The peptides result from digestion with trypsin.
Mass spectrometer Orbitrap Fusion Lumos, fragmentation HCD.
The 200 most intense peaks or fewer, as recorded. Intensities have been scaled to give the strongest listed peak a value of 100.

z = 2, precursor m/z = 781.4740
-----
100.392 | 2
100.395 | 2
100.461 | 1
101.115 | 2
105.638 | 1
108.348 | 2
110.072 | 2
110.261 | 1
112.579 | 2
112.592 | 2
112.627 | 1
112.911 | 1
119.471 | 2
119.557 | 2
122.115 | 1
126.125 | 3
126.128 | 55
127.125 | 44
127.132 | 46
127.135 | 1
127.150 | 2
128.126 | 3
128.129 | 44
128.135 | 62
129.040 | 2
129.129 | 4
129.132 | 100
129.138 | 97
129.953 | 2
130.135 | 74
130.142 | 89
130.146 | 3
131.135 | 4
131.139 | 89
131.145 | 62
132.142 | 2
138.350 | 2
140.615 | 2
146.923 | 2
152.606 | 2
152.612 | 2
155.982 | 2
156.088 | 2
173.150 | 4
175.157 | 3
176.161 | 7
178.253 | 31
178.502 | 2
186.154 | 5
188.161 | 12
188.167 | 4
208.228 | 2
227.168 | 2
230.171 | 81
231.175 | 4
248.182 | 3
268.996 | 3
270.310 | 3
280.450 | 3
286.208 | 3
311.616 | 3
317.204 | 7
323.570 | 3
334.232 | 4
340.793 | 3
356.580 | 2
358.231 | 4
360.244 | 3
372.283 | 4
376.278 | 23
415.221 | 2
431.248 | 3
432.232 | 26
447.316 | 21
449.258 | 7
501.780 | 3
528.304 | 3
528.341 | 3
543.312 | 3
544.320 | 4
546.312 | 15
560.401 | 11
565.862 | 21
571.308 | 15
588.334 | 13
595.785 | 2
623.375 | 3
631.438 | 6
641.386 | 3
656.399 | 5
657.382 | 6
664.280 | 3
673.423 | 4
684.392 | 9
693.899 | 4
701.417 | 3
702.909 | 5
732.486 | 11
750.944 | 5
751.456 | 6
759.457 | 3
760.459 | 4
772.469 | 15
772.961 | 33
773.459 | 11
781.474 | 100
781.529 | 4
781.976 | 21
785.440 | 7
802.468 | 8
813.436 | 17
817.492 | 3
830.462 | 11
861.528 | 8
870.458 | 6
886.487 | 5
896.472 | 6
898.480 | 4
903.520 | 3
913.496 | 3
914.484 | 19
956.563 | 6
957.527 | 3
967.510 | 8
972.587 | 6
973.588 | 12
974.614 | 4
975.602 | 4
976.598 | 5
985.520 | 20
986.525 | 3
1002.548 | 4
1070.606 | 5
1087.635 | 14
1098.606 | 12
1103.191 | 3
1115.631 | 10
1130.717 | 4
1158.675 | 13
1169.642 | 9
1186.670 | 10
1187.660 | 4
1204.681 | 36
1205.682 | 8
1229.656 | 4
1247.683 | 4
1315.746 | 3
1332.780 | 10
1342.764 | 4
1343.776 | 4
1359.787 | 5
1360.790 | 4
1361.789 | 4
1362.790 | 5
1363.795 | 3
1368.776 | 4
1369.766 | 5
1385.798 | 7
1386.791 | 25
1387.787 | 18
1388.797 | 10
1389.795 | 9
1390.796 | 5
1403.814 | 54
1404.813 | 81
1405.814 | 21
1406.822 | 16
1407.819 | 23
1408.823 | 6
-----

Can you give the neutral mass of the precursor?
First m/z − 1.00728, then × 2: 1560.933 Da.

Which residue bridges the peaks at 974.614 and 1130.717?
The residue matching the gap of 156.103 is arginine (R), residue mass 156.101.

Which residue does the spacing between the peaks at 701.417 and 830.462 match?
The peaks are 129.045 apart, matching glutamate (E) with residue mass 129.043.

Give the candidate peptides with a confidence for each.
- [+229.1629]-SDRLETALAK[+229.1629]	99%

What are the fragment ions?
ion	m/z
parent++	781.474
reporter ion	129.132
reporter ion	129.138
reporter ion	131.139
reporter ion	130.142
cleaved tag	230.171
reporter ion	130.135
reporter ion	128.135
reporter ion	131.145
reporter ion	126.128
reporter ion	127.132
reporter ion	127.125
reporter ion	128.129
parent-NH3++	772.961
b2	432.232
y1	376.278
parent++ isotope	781.976
y8++	565.862
y2	447.316
b7-NH3	985.520
b6-NH3	914.484
b5-NH3	813.436
b3-NH3	571.308
parent-H2O++	772.469
a8	1087.635
a9	1158.675
b3	588.334
b8-NH3	1098.606
b5	830.462
y3	560.401
y5	732.486
parent-NH3++ isotope	773.459
b8	1115.631
b9	1186.670
b4-NH3	684.392
b9-NH3	1169.642
y6	861.528
a5	802.468
b1	317.204
y4	631.438
cleaved tag isotope	231.175
y5-NH3++	358.231
a4	673.423
y8	1130.717
reporter ion	129.129
b7	1002.548
y7	974.614
reporter ion	131.135
b7++	501.780
b6-H2O	913.496
y9++	623.375
b7-NH3 isotope	986.525
reporter ion	126.125
reporter ion	128.126
reporter ion	130.146
b4	701.417
reporter ion isotope	132.142
LETA internal	415.221
reporter ion	127.135

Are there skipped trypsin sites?
The sequence shows 1: after R3.

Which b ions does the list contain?
b1, b2, b3, b4, b5, b7, b8 and b9.